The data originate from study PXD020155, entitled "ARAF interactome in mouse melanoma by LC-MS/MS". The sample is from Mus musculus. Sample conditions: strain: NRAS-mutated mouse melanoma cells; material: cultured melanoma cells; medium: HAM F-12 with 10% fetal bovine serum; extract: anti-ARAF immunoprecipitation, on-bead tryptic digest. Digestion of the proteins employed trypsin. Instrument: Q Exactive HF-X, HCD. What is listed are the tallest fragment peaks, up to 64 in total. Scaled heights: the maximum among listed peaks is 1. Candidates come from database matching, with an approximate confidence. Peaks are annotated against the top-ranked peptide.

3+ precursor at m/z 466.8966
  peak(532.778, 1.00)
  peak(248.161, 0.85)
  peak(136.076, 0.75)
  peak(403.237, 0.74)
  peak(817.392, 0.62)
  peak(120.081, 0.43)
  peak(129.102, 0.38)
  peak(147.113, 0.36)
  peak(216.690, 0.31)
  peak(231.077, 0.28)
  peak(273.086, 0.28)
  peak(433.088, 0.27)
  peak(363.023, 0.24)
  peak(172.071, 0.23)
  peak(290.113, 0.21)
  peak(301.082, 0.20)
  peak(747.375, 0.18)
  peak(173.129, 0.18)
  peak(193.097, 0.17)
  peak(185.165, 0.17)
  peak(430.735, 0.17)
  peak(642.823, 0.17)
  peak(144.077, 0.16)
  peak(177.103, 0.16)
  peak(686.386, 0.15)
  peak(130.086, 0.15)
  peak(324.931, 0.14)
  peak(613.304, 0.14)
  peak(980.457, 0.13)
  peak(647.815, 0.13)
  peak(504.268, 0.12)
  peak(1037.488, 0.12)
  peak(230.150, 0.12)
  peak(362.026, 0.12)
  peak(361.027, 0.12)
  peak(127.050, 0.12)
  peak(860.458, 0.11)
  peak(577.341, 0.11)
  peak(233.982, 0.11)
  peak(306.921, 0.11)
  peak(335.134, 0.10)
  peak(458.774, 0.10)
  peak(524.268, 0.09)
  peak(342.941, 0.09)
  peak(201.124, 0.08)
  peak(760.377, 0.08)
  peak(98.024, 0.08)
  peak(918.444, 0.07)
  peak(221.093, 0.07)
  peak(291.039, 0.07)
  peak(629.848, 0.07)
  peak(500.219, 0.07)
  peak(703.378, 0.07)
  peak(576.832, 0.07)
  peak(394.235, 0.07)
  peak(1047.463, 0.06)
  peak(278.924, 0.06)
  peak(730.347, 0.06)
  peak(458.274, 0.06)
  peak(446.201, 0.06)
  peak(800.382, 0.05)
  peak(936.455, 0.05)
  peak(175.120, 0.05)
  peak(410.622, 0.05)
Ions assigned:
  147.113 y1 +K
  248.161 y2 +T
  747.375 y6
  860.458 y7 +I
  430.735 y7^2
  504.268 y8^2 +F
  532.778 y9^2 +G
  642.823 y11^2 +GY
  172.071 b2 +NG
  335.134 b3 +Y
  129.102 y1-18
  130.086 y1-17
  230.150 y2-18
  730.347 y6-17
  524.268 y9-17^2
  144.077 a2
  193.097 GY-28 internal
  221.093 GY internal
  500.219 NRND internal
  120.081 Imm-F
  136.076 Imm-Y
Candidate sequences:
#1 NGYGFINRNDTK	0.99
Modifications: none
Share of listed intensity explained: 47%
Cleavages seen: 8 of 11
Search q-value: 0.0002
Measured neutral mass: 1397.668 Da
Order taken from the database: N7-D10